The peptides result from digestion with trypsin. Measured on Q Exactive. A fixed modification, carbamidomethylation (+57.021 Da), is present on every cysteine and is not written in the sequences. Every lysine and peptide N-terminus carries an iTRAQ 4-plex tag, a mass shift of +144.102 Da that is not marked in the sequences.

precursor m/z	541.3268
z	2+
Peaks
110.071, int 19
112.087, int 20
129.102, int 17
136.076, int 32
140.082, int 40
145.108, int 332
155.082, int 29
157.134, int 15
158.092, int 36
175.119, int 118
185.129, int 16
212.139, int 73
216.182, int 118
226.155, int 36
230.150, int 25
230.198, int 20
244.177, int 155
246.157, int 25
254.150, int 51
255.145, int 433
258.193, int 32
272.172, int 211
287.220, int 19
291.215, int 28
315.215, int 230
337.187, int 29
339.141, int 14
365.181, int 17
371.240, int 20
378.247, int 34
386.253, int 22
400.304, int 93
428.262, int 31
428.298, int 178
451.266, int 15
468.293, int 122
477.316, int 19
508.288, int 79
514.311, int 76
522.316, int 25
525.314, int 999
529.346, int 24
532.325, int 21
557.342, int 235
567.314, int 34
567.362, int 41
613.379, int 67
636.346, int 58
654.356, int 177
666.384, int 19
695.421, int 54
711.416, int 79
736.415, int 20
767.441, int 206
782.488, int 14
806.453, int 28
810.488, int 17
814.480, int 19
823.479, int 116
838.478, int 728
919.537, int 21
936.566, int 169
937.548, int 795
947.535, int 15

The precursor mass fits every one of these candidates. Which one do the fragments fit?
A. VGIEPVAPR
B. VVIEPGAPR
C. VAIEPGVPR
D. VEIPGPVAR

C, VAIEPGVPR.

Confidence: confident, 99%
Fragment matches:
112.087: imm. R-NH3
145.108: intact tag
155.082: internal PG
157.134: internal AI-CO
158.092: y1-NH3
175.119: y1
185.129: internal AI
216.182: a1
244.177: b1
254.150: internal PGV
255.145: y2-NH3
272.172: y2
287.220: a2
315.215: b2
371.240: y3
400.304: a3
428.262: y4
428.298: b3
508.288: y5-NH3
525.314: y5
529.346: a4
532.325: prec-H2O++
557.342: b4
636.346: y6-H2O
654.356: y6
711.416: b6
767.441: y7
782.488: a7
810.488: b7
838.478: y8